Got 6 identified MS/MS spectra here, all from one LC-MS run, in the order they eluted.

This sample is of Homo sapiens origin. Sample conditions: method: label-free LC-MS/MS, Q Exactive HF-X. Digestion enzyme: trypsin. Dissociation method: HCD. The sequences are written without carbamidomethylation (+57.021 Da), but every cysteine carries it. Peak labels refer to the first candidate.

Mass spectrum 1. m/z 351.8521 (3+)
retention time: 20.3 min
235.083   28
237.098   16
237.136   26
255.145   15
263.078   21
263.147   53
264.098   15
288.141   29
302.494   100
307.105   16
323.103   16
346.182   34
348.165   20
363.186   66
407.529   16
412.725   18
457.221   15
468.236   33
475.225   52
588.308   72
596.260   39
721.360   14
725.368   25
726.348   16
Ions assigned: y3 +GNR at 346.182, y4 +E at 475.225, y5 +L at 588.308, y6 +H at 725.368, y6^2 at 363.186, y7^2 +V at 412.725, y8-NH3^2 at 468.236, VH internal at 237.136
Peptide call: TQVHLEGNR
Match probability: 0.99
Mass error: -1.7 ppm
Intensity explained: 43%
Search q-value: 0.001
Source protein: Protein sidekick-2 (SDK2, Q58EX2)
Species: Homo sapiens
Order taken from the database: T1-Q2, G7-R9

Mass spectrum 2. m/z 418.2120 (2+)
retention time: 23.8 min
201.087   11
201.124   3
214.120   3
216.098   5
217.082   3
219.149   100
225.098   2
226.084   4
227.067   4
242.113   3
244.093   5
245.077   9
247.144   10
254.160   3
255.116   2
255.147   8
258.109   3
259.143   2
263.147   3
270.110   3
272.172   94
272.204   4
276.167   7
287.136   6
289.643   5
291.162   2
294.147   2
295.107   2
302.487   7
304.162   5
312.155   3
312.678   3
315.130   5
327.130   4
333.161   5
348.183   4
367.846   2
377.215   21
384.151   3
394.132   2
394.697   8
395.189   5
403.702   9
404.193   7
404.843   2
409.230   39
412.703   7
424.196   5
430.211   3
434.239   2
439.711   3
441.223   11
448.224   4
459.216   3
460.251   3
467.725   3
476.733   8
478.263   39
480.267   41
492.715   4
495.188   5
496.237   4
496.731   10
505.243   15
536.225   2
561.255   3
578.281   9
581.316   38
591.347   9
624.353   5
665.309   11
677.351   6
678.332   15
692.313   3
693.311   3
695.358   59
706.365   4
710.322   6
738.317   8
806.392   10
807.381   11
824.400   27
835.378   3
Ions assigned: y2 +TR at 276.167, y3 +T at 377.215, y4 +T at 478.263, y5 +I at 591.347, b2 +ED at 245.077, y2-NH3 at 259.143, y4-H2O at 460.251, b2-H2O at 227.067, a2 at 217.082
Peptide call: EDITTTR
Match probability: 0.90
Mass error: +1.4 ppm
Intensity explained: 12%
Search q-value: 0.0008
Source protein: Receptor-type tyrosine-protein phosphatase S (PTPRS, Q13332)
Species: Homo sapiens
Order taken from the database: E1-D2, T6-R7
Further peaks fit a co-eluting peptide: FVGGAENTAHPR (3+, m/z 419.21): b2 at 247.144, y2 at 272.172, y3 at 409.230, y4 at 480.267, y5 at 581.316, y6 at 695.358, y7 at 824.400

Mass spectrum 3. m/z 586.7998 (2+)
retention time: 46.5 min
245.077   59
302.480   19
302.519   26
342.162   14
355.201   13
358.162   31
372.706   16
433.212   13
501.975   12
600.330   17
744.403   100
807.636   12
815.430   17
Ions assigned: y8 at 744.403, y8^2 at 372.706, y9 +A at 815.430, b2 +DE at 245.077, b3 +L at 358.162
Peptide call: DELAPAGTGVSR
Match probability: 0.90
Mass error: +1.5 ppm
Intensity explained: 64%
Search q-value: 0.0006
Source protein: Amyloid beta precursor like protein 1 (APLP1, P51693)
Species: Homo sapiens
Order taken from the database: D1-E2, P5-R12

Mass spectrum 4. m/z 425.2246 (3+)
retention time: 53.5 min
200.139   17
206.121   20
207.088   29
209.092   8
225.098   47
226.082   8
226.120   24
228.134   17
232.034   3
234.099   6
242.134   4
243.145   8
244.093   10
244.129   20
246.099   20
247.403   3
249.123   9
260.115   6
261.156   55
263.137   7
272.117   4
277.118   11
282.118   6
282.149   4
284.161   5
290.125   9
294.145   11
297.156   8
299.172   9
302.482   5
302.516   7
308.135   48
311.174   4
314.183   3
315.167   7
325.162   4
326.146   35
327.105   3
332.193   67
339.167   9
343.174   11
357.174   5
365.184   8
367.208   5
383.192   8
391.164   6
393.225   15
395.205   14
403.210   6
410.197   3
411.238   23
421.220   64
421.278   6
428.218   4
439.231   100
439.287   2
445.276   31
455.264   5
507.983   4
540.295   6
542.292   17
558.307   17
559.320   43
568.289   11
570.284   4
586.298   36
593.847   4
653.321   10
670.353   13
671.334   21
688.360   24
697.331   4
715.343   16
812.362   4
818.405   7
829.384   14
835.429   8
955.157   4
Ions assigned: y2 +NK at 261.156, y3 +A at 332.193, y4 +L at 445.276, y5 +N at 559.320, y6 +E at 688.360, y7 +F at 835.429, b2 +HS at 225.098, b3 +T at 326.146, b4 +I at 439.231, b5 +F at 586.298, b6 +E at 715.343, b7 +N at 829.384, y2-H2O at 243.145, y2-NH3 at 244.129, y3-H2O at 314.183, y3-NH3 at 315.167, y5-NH3 at 542.292, y6-H2O at 670.353, y6-NH3 at 671.334, y7-NH3 at 818.405, b2-H2O at 207.088, b3-H2O at 308.135, b4-H2O at 421.220, b5-H2O at 568.289, b6-H2O at 697.331, b7-NH3 at 812.362, a4 at 411.238, a5 at 558.307, NL-CO internal at 200.139, EN-H2O internal at 226.082, NL internal at 228.134, EN internal at 244.093, FE-CO internal at 249.123, FE internal at 277.118, NLA internal at 299.172, FEN internal at 391.164, ENLA internal at 428.218
Peptide call: HSTIFENLANK
Match probability: 0.99
Mass error: +4.5 ppm
Intensity explained: 74%
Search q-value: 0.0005
Source protein: Serotransferrin (TF, P02787)
Species: Homo sapiens
Order taken from the database: H1-S2, N10-K11

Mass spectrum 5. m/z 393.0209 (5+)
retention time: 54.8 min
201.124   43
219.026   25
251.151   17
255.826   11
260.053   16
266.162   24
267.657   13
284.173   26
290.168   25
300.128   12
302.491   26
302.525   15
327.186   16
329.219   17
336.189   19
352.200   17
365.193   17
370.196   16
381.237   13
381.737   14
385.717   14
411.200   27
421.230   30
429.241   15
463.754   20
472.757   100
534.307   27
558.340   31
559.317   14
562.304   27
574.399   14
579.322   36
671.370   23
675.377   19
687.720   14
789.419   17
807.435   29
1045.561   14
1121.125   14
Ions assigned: y2 +HK at 284.173, y3 +H at 421.230, y4 +I at 534.307, y4^2 at 267.657, y5 +H at 671.370, y5^2 at 336.189, y6^2 +V at 385.717, y7^2 +S at 429.241, y8^2 +S at 472.757, y14^5 at 327.186, b7 at 807.435, y2-H2O at 266.162, y8-H2O^2 at 463.754, b5-H2O at 562.304, b6-H2O at 675.377, b7-H2O at 789.419, a2 at 201.124, LH internal at 251.151, TLH internal at 352.200, HLN internal at 365.193, SSVH internal at 411.200
Peptide call: EVTLHLNPISSVHIHHK
Match probability: 0.99
Mass error: +2.0 ppm
Intensity explained: 62%
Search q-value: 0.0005
Source protein: Transforming growth factor beta receptor type 3 (TGFBR3, Q03167)
Species: Homo sapiens
Order taken from the database: E1-T3, L4-N7, P8-I9, H16-K17

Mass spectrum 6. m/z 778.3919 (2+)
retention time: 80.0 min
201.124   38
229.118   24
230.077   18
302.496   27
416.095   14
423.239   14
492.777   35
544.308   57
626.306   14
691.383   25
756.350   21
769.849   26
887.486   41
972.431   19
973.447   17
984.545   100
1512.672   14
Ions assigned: y5 at 544.308, y6 +F at 691.383, y8 +PV at 887.486, y9 +P at 984.545, y9^2 at 492.777, b2 +DI at 229.118, a2 at 201.124, ND internal at 230.077
Peptide call: DINDNPPVFPATQK
Match probability: 0.90
Mass error: +0.9 ppm
Intensity explained: 67%
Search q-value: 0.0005
Order taken from the database: D1-I2, N3-N5, P7-V8, P10-K14